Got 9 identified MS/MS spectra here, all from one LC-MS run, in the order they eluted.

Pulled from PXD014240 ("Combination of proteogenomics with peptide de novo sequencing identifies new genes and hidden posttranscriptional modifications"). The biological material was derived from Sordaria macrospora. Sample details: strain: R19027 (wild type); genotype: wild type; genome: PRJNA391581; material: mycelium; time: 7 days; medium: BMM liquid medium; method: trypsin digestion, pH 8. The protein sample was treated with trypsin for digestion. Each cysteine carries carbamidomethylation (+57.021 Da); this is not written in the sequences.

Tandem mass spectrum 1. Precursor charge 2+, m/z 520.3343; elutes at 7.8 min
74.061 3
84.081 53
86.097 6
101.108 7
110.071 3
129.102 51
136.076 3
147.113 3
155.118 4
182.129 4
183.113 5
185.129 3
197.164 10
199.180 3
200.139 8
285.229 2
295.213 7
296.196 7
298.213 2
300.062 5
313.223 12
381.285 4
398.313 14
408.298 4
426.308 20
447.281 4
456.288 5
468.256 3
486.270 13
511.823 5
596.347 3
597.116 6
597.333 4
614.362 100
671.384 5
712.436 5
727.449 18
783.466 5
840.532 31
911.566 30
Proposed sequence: KALIPVRDK
Probability: 99%
Could also be: nothing close
Chemical formula: C47H86N14O12; Matched intensity: 86%
Explained peaks: {"y5": 614.362, "immonium K-NH3": 84.081, "y1-H2O": 129.102, "y7": 840.532, "y8": 911.566, "b4": 426.308, "y6": 727.449, "a4": 398.313, "b3": 313.223, "b2": 200.139, "b3-NH3": 296.196, "a1": 101.108, "b3-H2O": 295.213, "immonium L/I": 86.097, "y8 2+": 456.288, "b2-NH3": 183.113, "precursor-NH3 2+": 511.823, "y5-NH3": 597.333, "b8 2+": 447.281, "b4-H2O": 408.298, "b2-H2O": 182.129, "y1": 147.113, "y5-H2O": 596.347, "internal AL": 185.129, "internal PVRD": 468.256, "a3": 285.229, "internal ALI": 298.213}

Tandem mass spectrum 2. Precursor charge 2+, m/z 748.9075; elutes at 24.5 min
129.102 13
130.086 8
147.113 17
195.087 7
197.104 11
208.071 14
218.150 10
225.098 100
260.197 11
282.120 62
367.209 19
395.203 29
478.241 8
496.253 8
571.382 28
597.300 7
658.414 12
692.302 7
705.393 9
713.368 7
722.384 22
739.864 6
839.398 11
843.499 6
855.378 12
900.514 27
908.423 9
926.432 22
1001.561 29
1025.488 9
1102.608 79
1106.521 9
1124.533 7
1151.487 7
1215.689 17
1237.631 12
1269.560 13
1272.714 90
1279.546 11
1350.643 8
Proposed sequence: SHGITTGNASPTLIK
Probability: 99%
Could also be: nothing close
Chemical formula: C64H109N19O22; Matched intensity: 83%
Explained peaks: {"b2": 225.098, "y13": 1272.714, "y11": 1102.608, "b3": 282.120, "b4": 395.203, "y10": 1001.561, "y5": 571.382, "y9": 900.514, "b10": 926.432, "a4": 367.209, "y1": 147.113, "y12": 1215.689, "y1-H2O": 129.102, "y6": 658.414, "a2": 197.104, "y2": 260.197, "b9": 839.398, "b10-H2O": 908.423, "y14 2+": 705.393, "b12-H2O": 1106.521, "y1-NH3": 130.086, "b5-H2O": 478.241, "b5": 496.253, "b12": 1124.533, "internal HG": 195.087, "b6": 597.300, "y8": 843.499}

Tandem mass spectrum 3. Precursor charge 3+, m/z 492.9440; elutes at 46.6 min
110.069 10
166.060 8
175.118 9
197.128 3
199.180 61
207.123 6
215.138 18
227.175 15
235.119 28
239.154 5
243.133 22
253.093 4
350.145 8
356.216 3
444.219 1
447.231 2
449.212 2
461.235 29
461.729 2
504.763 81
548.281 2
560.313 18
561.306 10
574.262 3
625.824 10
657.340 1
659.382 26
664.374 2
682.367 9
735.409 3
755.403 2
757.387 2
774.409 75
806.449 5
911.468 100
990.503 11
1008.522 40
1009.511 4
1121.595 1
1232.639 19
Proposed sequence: LLELPHDVVNTAR
Probability: 99%
Could also be: nothing close
Chemical formula: C65H109N19O20; Matched intensity: 90%
Explained peaks: {"y8": 911.468, "y9 2+": 504.763, "y7": 774.409, "a2": 199.180, "y9": 1008.522, "internal PH": 235.119, "y6": 659.382, "internal LE": 243.133, "y11-H2O": 1232.639, "internal LE-CO": 215.138, "y5": 560.313, "b2": 227.175, "y9-H2O": 990.503, "immonium H": 110.069, "y11 2+": 625.824, "y10 2+": 561.306, "y1": 175.118, "y12 2+": 682.367, "internal PHD": 350.145, "internal PH-CO": 207.123, "internal HD": 253.093, "b3": 356.216, "internal PHDV": 449.212, "y7-NH3": 757.387, "internal PHDVV": 548.281, "y8-H2O 2+": 447.231, "y10": 1121.595, "y4-NH3": 444.219}

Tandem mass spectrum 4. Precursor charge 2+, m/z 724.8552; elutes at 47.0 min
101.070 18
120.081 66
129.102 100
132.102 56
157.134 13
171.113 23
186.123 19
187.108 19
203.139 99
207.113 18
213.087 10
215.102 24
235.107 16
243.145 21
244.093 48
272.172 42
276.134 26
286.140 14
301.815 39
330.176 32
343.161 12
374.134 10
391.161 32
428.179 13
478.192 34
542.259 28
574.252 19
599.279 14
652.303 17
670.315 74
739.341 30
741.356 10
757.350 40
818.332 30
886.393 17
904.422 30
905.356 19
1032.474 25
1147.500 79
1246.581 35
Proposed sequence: GGKSPDGASFQDVAL
Probability: 99%
Could also be: nothing close
Chemical formula: C62H97N17O23; Matched intensity: 78%
Explained peaks: {"y2": 203.139, "b12": 1147.500, "b8": 670.315, "immonium F": 120.081, "y1": 132.102, "internal QD": 244.093, "b9": 757.350, "b13": 1246.581, "internal SFQD": 478.192, "internal FQD": 391.161, "b4": 330.176, "b10": 904.422, "b9-H2O": 739.341, "b6": 542.259, "internal FQ": 276.134, "b11": 1032.474, "internal DV": 215.102, "internal VA": 171.113, "b3": 243.145, "b12 2+": 574.252, "internal DV-CO": 187.108, "internal GK": 186.123, "internal SF-CO": 207.113, "immonium Q": 101.070, "b8-H2O": 652.303, "internal SF": 235.107, "internal DVA": 286.140, "b7": 599.279, "internal PDGAS": 428.179, "internal QDV": 343.161, "internal PD": 213.087}

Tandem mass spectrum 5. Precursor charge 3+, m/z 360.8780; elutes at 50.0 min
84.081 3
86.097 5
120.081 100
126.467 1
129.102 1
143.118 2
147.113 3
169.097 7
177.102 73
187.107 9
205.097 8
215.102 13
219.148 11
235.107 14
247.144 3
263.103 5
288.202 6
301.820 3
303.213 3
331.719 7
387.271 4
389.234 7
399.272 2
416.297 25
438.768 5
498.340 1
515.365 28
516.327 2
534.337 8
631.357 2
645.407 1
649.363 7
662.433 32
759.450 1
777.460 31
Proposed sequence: GFVDFVIRK
Probability: 99%
Could also be: nothing close
Chemical formula: C52H81N13O12; Matched intensity: 91%
Explained peaks: {"immonium F": 120.081, "a2": 177.102, "y5": 662.433, "y6": 777.460, "y4": 515.365, "y3": 416.297, "internal DF-CO": 235.107, "internal VD": 215.102, "internal FV-CO": 219.148, "internal VD-CO": 187.107, "b2": 205.097, "y5 2+": 331.719, "y6 2+": 389.234, "y7 2+": 438.768, "internal DF": 263.103, "immonium L/I": 86.097, "y2": 303.213, "internal FV": 247.144, "y1": 147.113, "immonium K-NH3": 84.081, "y3-NH3": 399.272, "internal FVIR": 516.327, "y1-H2O": 129.102, "y5-NH3": 645.407, "y6-H2O": 759.450, "y4-NH3": 498.340}

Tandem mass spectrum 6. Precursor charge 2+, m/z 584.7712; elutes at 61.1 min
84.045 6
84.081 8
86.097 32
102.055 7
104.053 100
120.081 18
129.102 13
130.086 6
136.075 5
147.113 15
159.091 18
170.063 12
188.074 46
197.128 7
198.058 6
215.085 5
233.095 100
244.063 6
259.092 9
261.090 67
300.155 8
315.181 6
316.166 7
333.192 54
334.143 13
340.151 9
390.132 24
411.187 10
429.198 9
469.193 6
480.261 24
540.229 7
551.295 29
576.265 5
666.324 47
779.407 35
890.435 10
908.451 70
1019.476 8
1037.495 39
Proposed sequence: MEEIDAFWK
Probability: 99%
Could also be: nothing close
Chemical formula: C54H77N11O16S; Matched intensity: 85%
Explained peaks: {"a2": 233.095, "immonium M": 104.053, "y7": 908.451, "b2": 261.090, "y2": 333.192, "y5": 666.324, "y8": 1037.495, "y6": 779.407, "immonium L/I": 86.097, "y4": 551.295, "y3": 480.261, "b3": 390.132, "immonium F": 120.081, "immonium W": 159.091, "y1": 147.113, "y1-H2O": 129.102, "y7-H2O": 890.435, "internal EE": 259.092, "internal EIDA": 429.198, "immonium K-NH3": 84.081, "internal IDA": 300.155, "y8-H2O": 1019.476, "immonium E": 102.055, "y2-NH3": 316.166, "immonium E-H2O": 84.045, "y1-NH3": 130.086, "y2-H2O": 315.181}

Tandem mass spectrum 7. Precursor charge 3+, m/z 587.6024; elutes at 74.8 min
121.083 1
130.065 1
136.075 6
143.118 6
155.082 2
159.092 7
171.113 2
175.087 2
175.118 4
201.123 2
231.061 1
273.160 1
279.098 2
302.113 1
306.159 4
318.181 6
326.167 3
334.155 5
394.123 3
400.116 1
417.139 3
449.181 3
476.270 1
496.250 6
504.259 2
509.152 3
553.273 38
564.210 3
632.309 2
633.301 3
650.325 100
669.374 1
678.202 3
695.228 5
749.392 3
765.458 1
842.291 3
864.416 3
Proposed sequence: GLFWDDYDVPGGTYR
Probability: 99%
Could also be: nothing close
Chemical formula: C82H109N19O25; Matched intensity: 89%
Explained peaks: {"y6": 650.325, "y5": 553.273, "immonium W": 159.092, "y4": 496.250, "immonium Y": 136.075, "a2": 143.118, "b3": 318.181, "internal FW": 334.155, "y1": 175.118, "internal FW-CO": 306.159, "y6-NH3": 633.301, "internal DDYD": 509.152, "internal FWD": 449.181, "internal DDY": 394.123, "y7": 749.392, "internal WDD": 417.139, "internal FWDD": 564.210, "y8": 864.416, "b4": 504.259, "b2": 171.113, "internal DY": 279.098, "internal PG": 155.082, "y6-H2O": 632.309, "internal WD": 302.113, "internal DD": 231.061}

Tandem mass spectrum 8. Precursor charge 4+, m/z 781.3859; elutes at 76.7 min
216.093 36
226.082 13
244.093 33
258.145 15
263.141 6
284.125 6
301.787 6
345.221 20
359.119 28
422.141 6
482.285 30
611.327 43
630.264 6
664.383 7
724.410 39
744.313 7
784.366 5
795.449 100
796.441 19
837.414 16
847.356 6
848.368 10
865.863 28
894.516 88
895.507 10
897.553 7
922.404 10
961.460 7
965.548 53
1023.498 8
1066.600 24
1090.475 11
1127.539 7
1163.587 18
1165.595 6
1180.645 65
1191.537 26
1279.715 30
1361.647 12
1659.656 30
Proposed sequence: NEDLAMHFHDTYGQALVNTAVALEHGIR
Probability: 99%
Could also be: nothing close
Chemical formula: C136H208N40O43S; Matched intensity: 72%
Explained peaks: {"y7": 795.449, "y8": 894.516, "y11": 1180.645, "y9": 965.548, "y5": 611.327, "y6": 724.410, "b2": 244.093, "y4": 482.285, "y12": 1279.715, "b15 2+": 865.863, "b3": 359.119, "b22-NH3 2+": 1191.537, "y10": 1066.600, "y3": 345.221, "y15 2+": 796.441, "b2-H2O": 226.082, "b16 2+": 922.404}

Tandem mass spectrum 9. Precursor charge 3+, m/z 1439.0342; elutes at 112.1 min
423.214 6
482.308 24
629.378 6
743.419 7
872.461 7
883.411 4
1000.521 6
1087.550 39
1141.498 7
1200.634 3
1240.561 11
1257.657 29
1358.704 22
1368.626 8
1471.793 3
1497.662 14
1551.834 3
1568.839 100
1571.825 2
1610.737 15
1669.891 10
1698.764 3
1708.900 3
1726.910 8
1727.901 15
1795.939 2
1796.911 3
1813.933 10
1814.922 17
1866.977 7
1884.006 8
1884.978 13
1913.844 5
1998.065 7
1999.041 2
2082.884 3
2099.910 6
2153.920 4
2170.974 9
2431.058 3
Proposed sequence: WVHPFTDEEVQELSDTADAFIASGTPLTGISQENFPLPR
Probability: 99%
Could also be: nothing close
Chemical formula: C194H288N48O64; Matched intensity: 93%
Explained peaks: {"y14": 1568.839, "y9": 1087.550, "y11": 1257.657, "y4": 482.308, "y12": 1358.704, "y17 isotope": 1814.922, "y16 isotope": 1727.901, "b13": 1610.737, "b12": 1497.662, "y18": 1884.978, "b10": 1240.561, "y17": 1813.933, "y15": 1669.891, "y16": 1726.910, "b11": 1368.626, "y6": 743.419, "y7": 872.461, "y19": 1998.065, "b9": 1141.498, "y18-H2O": 1866.977, "b18": 2099.910, "y5": 629.378, "b3": 423.214, "y8": 1000.521, "b16": 1913.844, "b19-NH3": 2153.920, "b7": 883.411, "y16-H2O": 1708.900, "y13": 1471.793, "y17-NH3": 1796.911, "y10": 1200.634, "b18-NH3": 2082.884, "y17-H2O": 1795.939}